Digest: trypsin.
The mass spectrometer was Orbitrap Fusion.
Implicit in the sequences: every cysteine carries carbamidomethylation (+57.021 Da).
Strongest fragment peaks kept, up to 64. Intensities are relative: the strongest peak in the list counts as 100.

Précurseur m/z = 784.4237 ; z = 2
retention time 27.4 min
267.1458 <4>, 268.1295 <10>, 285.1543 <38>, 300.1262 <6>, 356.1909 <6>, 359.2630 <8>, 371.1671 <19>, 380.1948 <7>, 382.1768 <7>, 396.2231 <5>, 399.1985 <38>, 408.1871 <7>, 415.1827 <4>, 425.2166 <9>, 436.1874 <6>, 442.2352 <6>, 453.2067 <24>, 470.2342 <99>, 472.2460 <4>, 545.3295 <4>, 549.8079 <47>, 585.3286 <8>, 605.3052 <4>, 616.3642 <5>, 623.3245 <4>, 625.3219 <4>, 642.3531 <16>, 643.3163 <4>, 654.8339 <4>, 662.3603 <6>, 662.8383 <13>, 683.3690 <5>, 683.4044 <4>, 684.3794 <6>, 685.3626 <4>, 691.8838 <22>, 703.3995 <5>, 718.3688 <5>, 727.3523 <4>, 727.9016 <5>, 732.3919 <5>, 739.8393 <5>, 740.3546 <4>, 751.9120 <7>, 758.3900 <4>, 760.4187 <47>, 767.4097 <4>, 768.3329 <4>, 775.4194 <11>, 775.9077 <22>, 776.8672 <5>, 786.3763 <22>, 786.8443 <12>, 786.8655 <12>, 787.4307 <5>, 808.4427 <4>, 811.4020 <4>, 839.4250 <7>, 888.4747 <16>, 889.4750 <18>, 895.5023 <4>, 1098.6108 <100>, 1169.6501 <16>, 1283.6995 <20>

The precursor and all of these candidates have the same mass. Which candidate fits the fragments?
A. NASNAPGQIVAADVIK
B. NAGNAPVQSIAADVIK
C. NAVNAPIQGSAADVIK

C, namely NAVNAPIQGSAADVIK.

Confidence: 0.99
Peaks accounted for:
267.1458  b3-H2O
268.1295  b3-NH3
285.1543  b3
356.1909  internal-AVNA
359.2630  y3
382.1768  b4-NH3
396.2231  internal-NAPI
399.1985  b4
453.2067  b5-NH3
470.2342  b5
545.3295  y5
549.8079  y11(2+)
585.3286  y12(2+)
616.3642  y6
642.3531  y13(2+)
662.3603  b7-H2O
683.3690  y14-NH3(2+)
691.8838  y14(2+)
703.3995  y7
760.4187  y8
775.4194  precursor-H2O(2+)
775.9077  precursor-NH3(2+)
888.4747  y9
889.4750  y9 13C
1098.6108  y11
1169.6501  y12
1283.6995  y13